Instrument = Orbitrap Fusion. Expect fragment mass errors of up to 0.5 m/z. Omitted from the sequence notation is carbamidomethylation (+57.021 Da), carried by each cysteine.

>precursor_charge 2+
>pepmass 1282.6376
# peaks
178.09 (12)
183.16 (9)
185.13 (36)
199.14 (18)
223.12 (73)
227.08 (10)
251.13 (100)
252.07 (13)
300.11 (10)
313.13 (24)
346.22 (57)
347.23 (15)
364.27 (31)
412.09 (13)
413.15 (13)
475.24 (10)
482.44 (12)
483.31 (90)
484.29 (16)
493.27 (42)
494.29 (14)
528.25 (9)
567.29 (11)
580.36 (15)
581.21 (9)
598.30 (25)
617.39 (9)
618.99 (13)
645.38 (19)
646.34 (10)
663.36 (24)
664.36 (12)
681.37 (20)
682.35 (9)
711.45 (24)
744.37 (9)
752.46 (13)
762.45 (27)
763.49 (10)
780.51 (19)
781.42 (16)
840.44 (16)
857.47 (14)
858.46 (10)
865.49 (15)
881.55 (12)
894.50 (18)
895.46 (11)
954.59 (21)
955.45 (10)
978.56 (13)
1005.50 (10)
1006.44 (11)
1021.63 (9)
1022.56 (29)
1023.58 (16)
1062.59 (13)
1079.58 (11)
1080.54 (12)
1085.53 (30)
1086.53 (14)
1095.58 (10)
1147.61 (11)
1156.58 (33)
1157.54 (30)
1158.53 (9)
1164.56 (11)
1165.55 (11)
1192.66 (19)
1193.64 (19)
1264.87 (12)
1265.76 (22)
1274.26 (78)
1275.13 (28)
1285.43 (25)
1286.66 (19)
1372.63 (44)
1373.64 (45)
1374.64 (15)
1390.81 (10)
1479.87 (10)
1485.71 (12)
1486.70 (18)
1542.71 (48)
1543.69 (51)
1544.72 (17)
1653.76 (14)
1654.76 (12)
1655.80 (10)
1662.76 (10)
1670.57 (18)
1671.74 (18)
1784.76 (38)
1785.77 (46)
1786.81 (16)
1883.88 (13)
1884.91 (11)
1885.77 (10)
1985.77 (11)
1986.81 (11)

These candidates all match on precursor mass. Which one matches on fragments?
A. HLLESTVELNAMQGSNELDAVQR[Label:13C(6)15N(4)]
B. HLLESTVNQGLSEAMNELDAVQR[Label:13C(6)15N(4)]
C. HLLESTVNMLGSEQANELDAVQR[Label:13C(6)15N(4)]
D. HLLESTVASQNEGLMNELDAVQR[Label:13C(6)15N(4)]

B. Matches (b and y ions) = 21 for A, 28 for B, 19 for C and 20 for D.

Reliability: 99%
Fragment annotation: 185.13 is y1; 223.12 is a2; 251.13 is b2; 313.13 is y2; 346.22 is b3-H2O; 364.27 is b3; 475.24 is b4-H2O; 483.31 is y4; 484.29 is y4 isotope; 493.27 is b4; 494.29 is b4 isotope; 580.36 is b5; 598.30 is y5; 663.36 is b6-H2O; 664.36 is b6-H2O isotope; 681.37 is b6; 682.35 is b6 isotope; 711.45 is y6; 752.46 is a7; 762.45 is b7-H2O; 763.49 is b7-H2O isotope; 780.51 is b7; 840.44 is y7; 894.50 is b8; 895.46 is b8 isotope; 954.59 is y8; 955.45 is y8 isotope; 1005.50 is b9-NH3; 1022.56 is b9; 1023.58 is b9 isotope; 1062.59 is b10-NH3; 1079.58 is b10; 1085.53 is y9; 1086.53 is y9 isotope; 1156.58 is y10; 1157.54 is y10 isotope; 1192.66 is b11; 1372.63 is y12; 1373.64 is y12 isotope; 1479.87 is b14; 1485.71 is y13; 1542.71 is y14; 1543.69 is y14 isotope; 1653.76 is y15-NH3; 1654.76 is y15-NH3 isotope; 1784.76 is y16; 1785.77 is y16 isotope; 1883.88 is y17; 1884.91 is y17 isotope